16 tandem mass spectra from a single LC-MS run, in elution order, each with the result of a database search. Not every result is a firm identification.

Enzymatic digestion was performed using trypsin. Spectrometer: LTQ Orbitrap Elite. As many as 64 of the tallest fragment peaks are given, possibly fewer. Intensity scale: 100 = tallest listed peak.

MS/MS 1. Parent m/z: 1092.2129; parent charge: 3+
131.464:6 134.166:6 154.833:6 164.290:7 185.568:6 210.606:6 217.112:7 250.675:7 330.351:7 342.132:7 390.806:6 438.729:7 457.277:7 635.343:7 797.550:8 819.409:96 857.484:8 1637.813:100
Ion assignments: 819.409: y14^2; 1637.813: b14
Possible peptides:
* QTQFLFTVIDNQTTGTNYENMKFGHVIK [low]

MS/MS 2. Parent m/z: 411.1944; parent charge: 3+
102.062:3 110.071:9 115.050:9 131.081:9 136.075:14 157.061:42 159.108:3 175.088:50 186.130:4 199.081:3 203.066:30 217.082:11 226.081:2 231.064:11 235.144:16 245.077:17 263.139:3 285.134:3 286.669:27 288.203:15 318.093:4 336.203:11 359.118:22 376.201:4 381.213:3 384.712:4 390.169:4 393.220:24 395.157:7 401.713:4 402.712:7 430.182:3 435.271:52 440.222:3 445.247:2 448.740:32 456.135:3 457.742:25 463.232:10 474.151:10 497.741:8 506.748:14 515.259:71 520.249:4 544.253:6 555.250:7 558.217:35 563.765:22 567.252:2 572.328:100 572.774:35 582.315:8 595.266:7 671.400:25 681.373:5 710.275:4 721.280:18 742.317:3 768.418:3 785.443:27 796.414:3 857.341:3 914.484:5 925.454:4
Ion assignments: 110.071: imm(H); 203.066: b2; 217.082: internal-DE-28; 245.077: internal-DE; 285.134: internal-HF; 286.669: y4^2; 288.203: y2; 318.093: b3; 336.203: y5^2; 359.118: internal-DEN; 384.712: y6-17^2; 393.220: y6^2; 435.271: y3; 448.740: y7-18^2; 457.742: y7^2; 506.748: y8-17^2; 515.259: y8^2; 563.765: y9-18^2; 572.328: y4; 572.774: y9^2; 671.400: y5; 768.418: y6-17; 785.443: y6; 914.484: y7
Possible peptides:
* SDDENVHFVR(me) [fairly high]
Mods: methylation on R10

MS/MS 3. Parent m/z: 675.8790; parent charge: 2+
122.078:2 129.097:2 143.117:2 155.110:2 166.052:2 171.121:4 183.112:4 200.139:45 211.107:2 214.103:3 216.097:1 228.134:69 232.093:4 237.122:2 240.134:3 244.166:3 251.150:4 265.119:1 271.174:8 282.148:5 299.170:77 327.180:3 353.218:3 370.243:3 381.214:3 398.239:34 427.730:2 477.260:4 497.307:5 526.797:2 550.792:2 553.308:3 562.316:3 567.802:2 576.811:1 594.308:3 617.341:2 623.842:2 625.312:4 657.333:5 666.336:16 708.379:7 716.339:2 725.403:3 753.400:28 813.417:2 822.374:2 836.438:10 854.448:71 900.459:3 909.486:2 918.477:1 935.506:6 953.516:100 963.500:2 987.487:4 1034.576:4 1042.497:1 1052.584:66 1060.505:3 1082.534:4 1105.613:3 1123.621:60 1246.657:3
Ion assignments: 200.139: a2; 211.107: b2-17; 228.134: b2; 271.174: a3; 282.148: b3-17; 299.170: b3; 370.243: a4; 381.214: b4-17; 398.239: b4; 427.730: y8^2; 477.260: y9^2; 497.307: b5; 526.797: y10^2; 553.308: y11-18^2; 562.316: y11^2; 625.312: y6; 753.400: y7; 836.438: y8-18; 854.448: y8; 935.506: y9-18; 953.516: y9; 1034.576: y10-18; 1052.584: y10; 1105.613: y11-18; 1123.621: y11
Possible peptides:
* NLAVVTKPGAD(-h2o)QR [medium]

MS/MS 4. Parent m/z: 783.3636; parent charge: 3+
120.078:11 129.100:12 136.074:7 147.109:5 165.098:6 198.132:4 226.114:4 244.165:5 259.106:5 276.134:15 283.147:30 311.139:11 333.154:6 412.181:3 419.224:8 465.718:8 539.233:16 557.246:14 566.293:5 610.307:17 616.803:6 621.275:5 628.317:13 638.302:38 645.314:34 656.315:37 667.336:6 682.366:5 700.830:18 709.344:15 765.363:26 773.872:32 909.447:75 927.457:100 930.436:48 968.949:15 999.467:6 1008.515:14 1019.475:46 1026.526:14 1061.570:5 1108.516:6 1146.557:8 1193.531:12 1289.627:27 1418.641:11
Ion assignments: 129.100: y1-18; 136.074: imm(Y); 244.165: y2; 283.147: a2; 311.139: b2; 412.181: b3; 465.718: y9^2; 930.436: y9; 968.949: y19^2; 1019.475: y20^2; 1193.531: b11; 1418.641: b13
Possible peptides:
* FYTGGNARPDNPQPGTCVDNPK [low]

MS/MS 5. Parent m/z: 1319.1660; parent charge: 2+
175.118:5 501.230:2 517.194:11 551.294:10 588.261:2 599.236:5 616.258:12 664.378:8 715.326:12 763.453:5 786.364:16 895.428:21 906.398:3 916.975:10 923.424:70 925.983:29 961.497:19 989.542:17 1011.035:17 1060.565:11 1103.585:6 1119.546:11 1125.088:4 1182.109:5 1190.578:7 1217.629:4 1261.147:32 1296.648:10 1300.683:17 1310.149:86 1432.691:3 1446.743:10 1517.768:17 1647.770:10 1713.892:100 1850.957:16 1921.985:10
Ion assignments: 175.118: y1; 517.194: b5; 551.294: y4; 588.261: a6; 599.236: b6-17; 616.258: b6; 664.378: y5; 715.326: b7; 763.453: y6; 786.364: b8; 895.428: a9; 906.398: b9-17; 916.975: y16-18^2; 923.424: b9; 925.983: y16^2; 961.497: y17^2; 989.542: y8; 1011.035: y18^2; 1060.565: y19^2; 1103.585: y9; 1119.546: b11; 1125.088: y20^2; 1182.109: y21^2; 1190.578: b12; 1217.629: y22^2; 1261.147: y23^2; 1310.149: p-17^2; 1432.691: b14; 1446.743: y12; 1517.768: y13; 1647.770: b16; 1713.892: y15; 1850.957: y16; 1921.985: y17
Possible peptides:
* DSANEVVAHPVAQNTNPEVITFQR as its M+1 isotope [fairly high]
Mods: none; Source protein: 60S ribosomal protein L13 (POCTA_138.1.T0140119, A0A8S1SMK3); Protein positions: 138-161

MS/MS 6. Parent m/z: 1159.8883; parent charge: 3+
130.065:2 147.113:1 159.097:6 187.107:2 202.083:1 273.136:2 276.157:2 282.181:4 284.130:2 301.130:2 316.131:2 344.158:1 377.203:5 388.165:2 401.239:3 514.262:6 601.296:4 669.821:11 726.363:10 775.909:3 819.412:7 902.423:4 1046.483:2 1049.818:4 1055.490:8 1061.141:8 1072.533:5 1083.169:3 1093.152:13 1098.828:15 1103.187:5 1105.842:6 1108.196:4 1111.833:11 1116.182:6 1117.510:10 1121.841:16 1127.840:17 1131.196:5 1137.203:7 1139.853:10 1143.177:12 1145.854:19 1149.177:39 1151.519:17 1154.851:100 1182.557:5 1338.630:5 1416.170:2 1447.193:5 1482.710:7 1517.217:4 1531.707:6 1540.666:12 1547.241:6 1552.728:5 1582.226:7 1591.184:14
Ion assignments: 147.113: y1; 276.157: y2; 377.203: y3; 514.262: y4; 601.296: y10^2; 669.821: y11^2; 726.363: y12^2; 819.412: y14^2; 902.423: y7; 1055.490: y9-17; 1072.533: y9; 1338.630: y11
Possible peptides:
* LNVQKSNWEAGNTFTC(mmts)SVLHEGLHNHHTEK as its M+1 isotope [medium]
* LN(deam)VQKSNWEAGNTFTC(mmts)SVLHEGLHNHHTEK [very low]
The 1 Da shift has two readings: isotope or deamidation.

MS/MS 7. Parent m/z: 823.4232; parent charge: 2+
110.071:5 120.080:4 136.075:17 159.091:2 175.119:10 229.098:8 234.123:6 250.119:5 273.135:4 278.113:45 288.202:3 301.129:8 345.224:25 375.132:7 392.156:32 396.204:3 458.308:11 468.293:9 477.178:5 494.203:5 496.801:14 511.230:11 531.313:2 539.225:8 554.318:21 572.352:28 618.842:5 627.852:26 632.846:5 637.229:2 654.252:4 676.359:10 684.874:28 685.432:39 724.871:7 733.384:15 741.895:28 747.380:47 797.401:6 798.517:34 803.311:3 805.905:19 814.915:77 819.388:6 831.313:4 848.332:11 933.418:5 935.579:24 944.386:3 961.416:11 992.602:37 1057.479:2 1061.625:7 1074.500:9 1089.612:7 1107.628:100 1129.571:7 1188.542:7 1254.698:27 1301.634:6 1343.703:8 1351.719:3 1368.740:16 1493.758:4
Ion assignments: 110.071: imm(H); 120.080: imm(F); 136.075: imm(Y); 175.119: y1; 250.119: a2; 278.113: b2; 288.202: y2; 345.224: y3; 375.132: b3-17; 392.156: b3; 458.308: y4; 468.293: y8^2; 496.801: y9^2; 511.230: a4; 539.225: b4; 554.318: y10^2; 572.352: y5; 627.852: y11^2; 637.229: b5-17; 654.252: b5; 676.359: y12-17^2; 684.874: y12^2; 685.432: y6; 733.384: y13-17^2; 741.895: y13^2; 798.517: y7; 814.915: p-17^2; 831.313: b7-17; 848.332: b7; 933.418: a8; 935.579: y8; 944.386: b8-17; 961.416: b8; 992.602: y9; 1057.479: b9-17; 1074.500: b9; 1107.628: y10; 1188.542: b10; 1254.698: y11; 1301.634: b11; 1351.719: y12-17; 1368.740: y12
Possible peptides:
* YNNFN(deam)GHLLNIGLR [high]
Mods: deamidation on N5; Source protein: Uncharacterized protein (POCTA_138.1.T0030431, A0A8S1RZB4); Protein positions: 5985-5998

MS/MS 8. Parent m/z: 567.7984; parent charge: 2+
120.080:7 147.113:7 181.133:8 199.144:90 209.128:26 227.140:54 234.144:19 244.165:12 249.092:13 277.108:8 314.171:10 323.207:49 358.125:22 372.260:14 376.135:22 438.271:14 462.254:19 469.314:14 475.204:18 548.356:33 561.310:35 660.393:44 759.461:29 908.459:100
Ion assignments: 147.113: y1; 199.144: a2; 209.128: b2-18; 227.140: b2; 234.144: y2; 314.171: internal-VVD; 358.125: b3-18; 376.135: b3; 462.254: y4; 475.204: b4; 660.393: y6; 759.461: y7; 908.459: y8
Possible peptides:
* (+26)-VTC(mmts)VVVDISK [fairly high]
Mods: an acetaldehyde adduct on the N-terminus and methylthio (MMTS) blocking on C3

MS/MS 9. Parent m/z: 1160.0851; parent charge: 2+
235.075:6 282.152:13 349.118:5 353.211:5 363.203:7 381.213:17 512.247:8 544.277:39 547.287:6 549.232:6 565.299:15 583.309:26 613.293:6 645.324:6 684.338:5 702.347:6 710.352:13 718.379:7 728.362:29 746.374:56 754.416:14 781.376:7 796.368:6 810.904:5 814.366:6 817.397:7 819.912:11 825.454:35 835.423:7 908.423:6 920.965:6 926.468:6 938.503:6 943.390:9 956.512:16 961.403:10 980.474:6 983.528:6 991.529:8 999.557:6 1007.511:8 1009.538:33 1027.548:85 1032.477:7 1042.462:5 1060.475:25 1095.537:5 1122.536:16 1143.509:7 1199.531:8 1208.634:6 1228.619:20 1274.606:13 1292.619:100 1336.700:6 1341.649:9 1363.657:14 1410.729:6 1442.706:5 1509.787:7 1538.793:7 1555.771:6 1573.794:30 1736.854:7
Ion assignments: 235.075: internal-SM(ox); 349.118: internal-NSM(ox); 381.213: internal-PPSV; 512.247: internal-PGSAAQ; 544.277: internal-PPSVY; 565.299: b6-18; 583.309: b6; 718.379: a7; 728.362: b7-18; 746.374: b7; 781.376: y7; 938.503: b9-18; 956.512: b9; 980.474: y9; 999.557: a10; 1009.538: b10-18; 1027.548: b10; 1228.619: y13-64; 1274.606: y13-18; 1292.619: y13; 1363.657: y14; 1410.729: b15; 1509.787: y16-64; 1538.793: b16; 1555.771: y16-18; 1573.794: y16; 1736.854: y17
Possible peptides:
* TTPPSVYPLAPGSAAQTNSM(ox)VTL [fairly high]
Mods: oxidation on M20

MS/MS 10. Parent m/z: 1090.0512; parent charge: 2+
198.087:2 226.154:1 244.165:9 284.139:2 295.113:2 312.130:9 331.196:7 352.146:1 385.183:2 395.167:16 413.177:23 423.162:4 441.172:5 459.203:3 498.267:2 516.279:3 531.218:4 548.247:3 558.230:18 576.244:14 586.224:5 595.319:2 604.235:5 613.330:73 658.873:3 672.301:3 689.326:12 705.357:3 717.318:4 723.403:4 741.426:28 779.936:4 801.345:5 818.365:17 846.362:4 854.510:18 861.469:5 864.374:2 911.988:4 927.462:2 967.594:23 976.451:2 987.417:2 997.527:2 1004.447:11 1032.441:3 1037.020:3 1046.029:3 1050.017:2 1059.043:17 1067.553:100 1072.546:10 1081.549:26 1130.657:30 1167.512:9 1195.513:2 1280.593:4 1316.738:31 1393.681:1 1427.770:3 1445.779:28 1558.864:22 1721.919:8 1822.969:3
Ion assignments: 226.154: y2-18; 244.165: y2; 331.196: y3; 498.267: y5-18; 516.279: y5; 595.319: y6-18; 613.330: y6; 741.426: y7; 1081.549: p-17^2
Possible peptides:
* N(deam)QKNYLAWYQQKPGQSPK [low]
* NQKN(deam)YLAWYQQKPGQSPK [very low]
* NQ(deam)KNYLAWYQQKPGQSPK [very low]

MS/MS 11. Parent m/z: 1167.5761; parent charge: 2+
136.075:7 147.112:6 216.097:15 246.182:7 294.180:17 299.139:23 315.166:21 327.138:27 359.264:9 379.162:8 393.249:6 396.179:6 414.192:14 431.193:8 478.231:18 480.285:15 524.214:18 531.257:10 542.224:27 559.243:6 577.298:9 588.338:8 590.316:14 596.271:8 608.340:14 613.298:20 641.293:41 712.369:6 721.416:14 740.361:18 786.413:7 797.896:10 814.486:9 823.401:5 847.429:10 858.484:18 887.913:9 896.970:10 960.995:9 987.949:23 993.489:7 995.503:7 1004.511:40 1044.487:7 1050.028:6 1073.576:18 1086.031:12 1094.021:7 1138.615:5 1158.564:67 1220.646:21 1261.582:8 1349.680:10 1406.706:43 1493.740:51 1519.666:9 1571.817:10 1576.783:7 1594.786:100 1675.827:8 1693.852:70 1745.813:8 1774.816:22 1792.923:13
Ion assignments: 147.112: y1; 246.182: y2; 359.264: y3; 588.338: y5; 786.413: y13^2; 987.949: b17^2; 993.489: y17^2; 1044.487: b18^2; 1050.028: y18^2; 1094.021: b19^2; 1158.564: p-17^2; 1519.666: b13; 1571.817: y13; 1745.813: b15
Possible peptides:
* SFINQGDWGNREDLINDLVK as its M+1 isotope [medium]

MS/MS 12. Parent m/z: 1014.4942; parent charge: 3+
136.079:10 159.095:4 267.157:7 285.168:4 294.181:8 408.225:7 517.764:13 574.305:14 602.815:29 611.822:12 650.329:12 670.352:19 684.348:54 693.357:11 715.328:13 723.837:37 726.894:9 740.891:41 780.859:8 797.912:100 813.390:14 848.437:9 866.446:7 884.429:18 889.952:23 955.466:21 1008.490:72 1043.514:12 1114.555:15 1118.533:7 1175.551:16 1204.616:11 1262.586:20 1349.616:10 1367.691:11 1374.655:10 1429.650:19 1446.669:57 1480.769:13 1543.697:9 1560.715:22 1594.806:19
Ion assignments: 267.157: b2-18; 285.168: b2; 294.181: y2; 517.764: b9-18^2; 574.305: b10-18^2; 602.815: b11-18^2; 611.822: b11^2; 848.437: b8-18; 866.446: b8; 1008.490: p-18^3; 1043.514: y8; 1204.616: b11-18; 1374.655: b25^2
Possible peptides:
* QRPGQGLEWIGDIYPGSGSTNYNEKFK [very low]

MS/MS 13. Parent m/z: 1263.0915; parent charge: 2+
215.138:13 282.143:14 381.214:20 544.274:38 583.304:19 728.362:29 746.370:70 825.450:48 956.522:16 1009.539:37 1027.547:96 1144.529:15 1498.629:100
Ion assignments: 215.138: internal-TL; 282.143: b3-18; 381.214: internal-PPSV; 544.274: internal-PPSVY; 583.304: b6; 728.362: b7-18; 746.370: b7; 956.522: b9; 1009.539: b10-18; 1027.547: b10; 1498.629: y15
Possible peptides:
* TTPPSVYPLAP(ox)GSAAQTNSMVTLGC(mmts) [very low]
* TTPPSVYPLAPGSAAQTNSM(ox)VTLGC(mmts) [very low]
The peaks do not settle the modification site.

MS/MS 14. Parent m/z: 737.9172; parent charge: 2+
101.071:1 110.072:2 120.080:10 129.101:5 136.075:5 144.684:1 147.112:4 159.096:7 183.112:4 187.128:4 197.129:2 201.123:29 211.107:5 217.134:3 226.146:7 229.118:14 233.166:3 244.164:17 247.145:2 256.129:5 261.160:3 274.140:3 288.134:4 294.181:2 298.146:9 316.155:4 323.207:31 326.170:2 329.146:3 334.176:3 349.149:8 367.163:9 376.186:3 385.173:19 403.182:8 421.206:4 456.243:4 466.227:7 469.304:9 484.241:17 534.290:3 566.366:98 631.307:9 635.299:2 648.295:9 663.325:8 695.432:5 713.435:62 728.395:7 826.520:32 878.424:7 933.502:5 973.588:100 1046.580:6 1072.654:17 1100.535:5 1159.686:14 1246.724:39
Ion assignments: 120.080: imm(F); 129.101: y1-18; 147.112: y1; 201.123: a2; 211.107: b2-18; 229.118: b2; 233.166: internal-FI-28; 244.164: y2; 247.145: internal-VF; 256.129: internal-VSS-18; 261.160: internal-FI; 274.140: internal-VSS; 316.155: b3; 323.207: internal-PPK; 334.176: internal-SVF; 385.173: b4-18; 403.182: b4; 421.206: internal-SSVF; 484.241: b5-18; 566.366: y5; 631.307: b6-18; 713.435: y6; 826.520: y7; 973.588: y8; 1072.654: y9; 1159.686: y10; 1246.724: y11
Possible peptides:
* EVSSVFIFPPKPK [high]
Mods: none

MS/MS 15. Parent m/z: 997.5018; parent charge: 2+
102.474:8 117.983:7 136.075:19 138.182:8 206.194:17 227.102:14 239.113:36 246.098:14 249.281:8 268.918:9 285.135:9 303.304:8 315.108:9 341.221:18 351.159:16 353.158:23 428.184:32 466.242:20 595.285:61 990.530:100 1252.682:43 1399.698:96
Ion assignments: 136.075: imm(Y); 428.184: b3; 990.530: y9; 1252.682: y11
Possible peptides:
* YYTLAQ(deam)YVPVDSFANLK as its M+1 isotope [very low]
* THNLEPYFESFINNLR [very low]

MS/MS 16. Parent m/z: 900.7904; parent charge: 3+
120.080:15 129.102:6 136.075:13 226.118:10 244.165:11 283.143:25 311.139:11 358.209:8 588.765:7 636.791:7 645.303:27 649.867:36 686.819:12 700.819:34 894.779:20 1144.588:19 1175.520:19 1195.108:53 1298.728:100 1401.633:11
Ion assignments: no assignments
Possible peptides: no peptide assigned